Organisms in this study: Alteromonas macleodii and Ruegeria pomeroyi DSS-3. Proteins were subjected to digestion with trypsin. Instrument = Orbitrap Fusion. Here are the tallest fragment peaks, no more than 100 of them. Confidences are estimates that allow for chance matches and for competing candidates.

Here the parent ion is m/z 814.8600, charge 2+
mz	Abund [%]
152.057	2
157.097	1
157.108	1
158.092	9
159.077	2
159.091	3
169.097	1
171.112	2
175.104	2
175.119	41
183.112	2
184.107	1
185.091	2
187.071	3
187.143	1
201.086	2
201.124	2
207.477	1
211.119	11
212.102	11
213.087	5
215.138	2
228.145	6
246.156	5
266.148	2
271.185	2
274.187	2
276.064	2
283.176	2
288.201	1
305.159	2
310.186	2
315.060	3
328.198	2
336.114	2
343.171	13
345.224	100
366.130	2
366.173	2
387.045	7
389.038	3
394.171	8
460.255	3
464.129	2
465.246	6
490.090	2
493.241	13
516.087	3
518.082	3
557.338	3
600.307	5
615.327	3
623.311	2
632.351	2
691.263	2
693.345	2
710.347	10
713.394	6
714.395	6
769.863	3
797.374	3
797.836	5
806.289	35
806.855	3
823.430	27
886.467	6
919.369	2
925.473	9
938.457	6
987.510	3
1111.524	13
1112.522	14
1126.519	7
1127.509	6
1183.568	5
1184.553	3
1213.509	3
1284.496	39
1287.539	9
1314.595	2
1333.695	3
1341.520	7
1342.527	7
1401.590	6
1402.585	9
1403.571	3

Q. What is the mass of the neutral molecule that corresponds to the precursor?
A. 1627.705 Da, obtained as 2 × (m/z − 1.00728).

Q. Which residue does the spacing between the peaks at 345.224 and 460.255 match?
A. gap=115.031; residue=aspartate (D); residue mass=115.027

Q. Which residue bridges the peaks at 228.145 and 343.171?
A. Gap of 115.026 observed, consistent with residue mass 115.027 for aspartate (D).

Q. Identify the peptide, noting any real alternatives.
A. ARDC[Carbamidomethyl]GMDISYDGIR [0.99]

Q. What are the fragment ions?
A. 157.11: y1-H2O; 158.09: y1-NH3; 171.11: int GI; 175.12: y1; 183.11: int IS-H2O; 201.12: int IS; 211.12: b2-NH3; 228.15: b2; 276.06: int DC[Carbamidomethyl]; 288.20: y2; 328.20: y3-NH3; 343.17: b3; 345.22: y3; 366.13: int SYD; 460.26: y4; 464.13: int DC[Carbamidomethyl]GM; 623.31: y5; 691.26: b6; 710.35: y6; 806.29: b7; 823.43: y7; 919.37: b8; 938.46: y8; 1126.52: y10; 1284.50: b11; 1341.52: b12; 1342.53: b12 M+1; 1401.59: y12; 1402.59: y12 M+1

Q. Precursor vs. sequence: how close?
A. Calculation gives m/z 814.8614, hence an error of -1.7 ppm.